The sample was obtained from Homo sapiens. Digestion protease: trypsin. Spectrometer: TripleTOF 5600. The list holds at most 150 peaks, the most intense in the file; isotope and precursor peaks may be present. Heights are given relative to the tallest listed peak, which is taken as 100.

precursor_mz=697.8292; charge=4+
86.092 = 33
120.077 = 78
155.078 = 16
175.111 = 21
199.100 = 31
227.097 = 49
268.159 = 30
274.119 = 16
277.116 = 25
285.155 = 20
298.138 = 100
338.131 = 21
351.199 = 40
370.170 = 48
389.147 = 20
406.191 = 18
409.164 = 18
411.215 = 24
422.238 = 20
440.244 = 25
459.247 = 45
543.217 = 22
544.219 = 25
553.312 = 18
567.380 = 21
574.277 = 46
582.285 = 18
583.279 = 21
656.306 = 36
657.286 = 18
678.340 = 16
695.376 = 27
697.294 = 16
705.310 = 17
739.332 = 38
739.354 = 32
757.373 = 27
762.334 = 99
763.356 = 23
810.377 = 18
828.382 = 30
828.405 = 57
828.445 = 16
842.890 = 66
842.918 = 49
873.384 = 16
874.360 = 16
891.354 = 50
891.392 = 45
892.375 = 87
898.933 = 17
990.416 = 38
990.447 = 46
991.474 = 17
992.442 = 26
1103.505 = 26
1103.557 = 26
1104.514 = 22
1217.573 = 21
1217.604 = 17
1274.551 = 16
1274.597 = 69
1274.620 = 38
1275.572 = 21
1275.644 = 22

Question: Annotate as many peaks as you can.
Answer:
y3: 459.247
y4: 574.277
y5: 705.310
y6: 762.334
y7: 891.392
y8: 990.447
y10: 1217.573
y11: 1274.597
y15²⁺: 842.918
b2: 274.119
b3: 389.147
b5: 543.217
b6: 656.306
b8: 828.382
y7-H2O: 873.384
y7-NH3: 874.360
y16-NH3²⁺: 898.933
b7-H2O: 739.354
b8-H2O: 810.377
int. LGN: 285.155
int. PEA: 298.138
int. PEALGN: 582.285

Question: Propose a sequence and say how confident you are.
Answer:
* IC[Carbamidomethyl]DPGLTAFEPEALGNLVEGMDFHR [99%]

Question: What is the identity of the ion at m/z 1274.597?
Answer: m/z 1274.597 is assigned as y11, that is, the last 11 residues (GNLVEGMDFHR), charge 1+.

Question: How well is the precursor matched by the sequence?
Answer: The theoretical m/z is 697.8322, which gives an error of -4.3 ppm.

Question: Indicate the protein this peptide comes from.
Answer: Calcium/calmodulin-dependent protein kinase type II subunit delta (CAMK2D, Q13557), residues 372 to 396.

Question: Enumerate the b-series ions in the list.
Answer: b2, b3, b5, b6 and b8.